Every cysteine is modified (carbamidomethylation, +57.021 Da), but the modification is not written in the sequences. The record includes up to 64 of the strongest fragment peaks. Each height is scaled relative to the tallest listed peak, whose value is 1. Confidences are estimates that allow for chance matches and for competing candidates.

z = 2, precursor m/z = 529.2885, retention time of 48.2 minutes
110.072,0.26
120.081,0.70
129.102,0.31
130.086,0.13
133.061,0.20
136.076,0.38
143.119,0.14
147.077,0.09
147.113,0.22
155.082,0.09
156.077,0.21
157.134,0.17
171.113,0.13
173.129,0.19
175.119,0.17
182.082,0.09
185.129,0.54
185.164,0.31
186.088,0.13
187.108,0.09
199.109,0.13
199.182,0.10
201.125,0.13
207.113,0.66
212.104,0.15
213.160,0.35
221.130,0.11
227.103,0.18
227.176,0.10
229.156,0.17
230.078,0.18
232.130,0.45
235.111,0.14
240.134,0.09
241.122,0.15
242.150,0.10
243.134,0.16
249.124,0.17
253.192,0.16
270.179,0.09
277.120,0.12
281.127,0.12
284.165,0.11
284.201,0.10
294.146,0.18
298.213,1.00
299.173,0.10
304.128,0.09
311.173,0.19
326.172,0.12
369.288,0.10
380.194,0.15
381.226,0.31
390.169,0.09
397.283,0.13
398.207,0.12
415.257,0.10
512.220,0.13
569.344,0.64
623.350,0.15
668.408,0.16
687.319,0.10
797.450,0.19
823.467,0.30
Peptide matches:
1. SFSILEPHK: 30%
2. YPEVPPTVR: 25%
3. anything else: 45%
Another sequence also explains some of the peaks.
Precursor neutral mass: 1056.562 Da
Peak identities for the leading candidate:
| m/z | ion |
|---|---|
| 120.081 | imm. F |
| 207.113 | a2 |
| 381.226 | y3 |
| 129.102 | y1-H2O |
| 823.467 | y7 |
| 110.072 | imm. H |
| 147.113 | y1 |
| 294.146 | a3 |
| 623.350 | y5 |
| 235.111 | b2 |
| 130.086 | y1-NH3 |
| 304.128 | b3-H2O |

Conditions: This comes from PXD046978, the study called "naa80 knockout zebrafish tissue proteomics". Sample source (organism): Danio rerio. Recorded for this sample: material: gut; genotype: wild type. The peptides result from digestion with trypsin. Run on Orbitrap Exploris 480, fragmented with HCD.